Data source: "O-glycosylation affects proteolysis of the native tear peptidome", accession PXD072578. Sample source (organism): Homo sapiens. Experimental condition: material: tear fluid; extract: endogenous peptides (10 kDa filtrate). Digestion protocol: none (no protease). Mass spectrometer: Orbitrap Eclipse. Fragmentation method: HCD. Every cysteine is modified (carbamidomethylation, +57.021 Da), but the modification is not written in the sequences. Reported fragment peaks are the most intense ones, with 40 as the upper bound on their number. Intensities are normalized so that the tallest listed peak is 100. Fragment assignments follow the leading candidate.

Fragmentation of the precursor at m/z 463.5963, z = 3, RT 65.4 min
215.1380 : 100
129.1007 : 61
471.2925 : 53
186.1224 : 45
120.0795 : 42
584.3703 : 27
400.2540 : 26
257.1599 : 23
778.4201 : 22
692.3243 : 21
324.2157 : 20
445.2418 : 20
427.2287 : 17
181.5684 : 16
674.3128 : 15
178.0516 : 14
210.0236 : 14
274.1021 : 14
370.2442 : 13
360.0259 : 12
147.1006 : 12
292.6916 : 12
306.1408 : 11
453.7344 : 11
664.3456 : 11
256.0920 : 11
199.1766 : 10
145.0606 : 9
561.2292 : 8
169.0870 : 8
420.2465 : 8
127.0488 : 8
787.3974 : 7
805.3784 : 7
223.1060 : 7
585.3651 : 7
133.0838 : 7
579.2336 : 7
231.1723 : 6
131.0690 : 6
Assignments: 215.1380 y2 +PV, 400.2540 y4 +GK, 471.2925 y5 +A, 584.3703 y6 +L, 292.6916 y6++, 145.0606 b2 +GS, 274.1021 b3 +E, 692.3243 b7, 127.0488 b2-H2O, 256.0920 b3-H2O, 674.3128 b7-H2O, 787.3974 b8-H2O, 186.1224 int. GK, 257.1599 int. AGK, 370.2442 int. LAGK, 120.0795 F immonium
Sequence: GSEITGFLLAGKPV
Reliability: 0.99
PTMs: none
Mass error: -2.9 ppm
Cleavages seen: 7 of 13
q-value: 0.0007
Source protein: Secretoglobin family 1D member 1 (SCGB1D1, O95968)
Protein positions: 28-41
Organism: Homo sapiens
Precursor neutral mass: 1387.767 Da
Order not shown by the fragments: G1-S2, I4-F7, G11-K12, P13-V14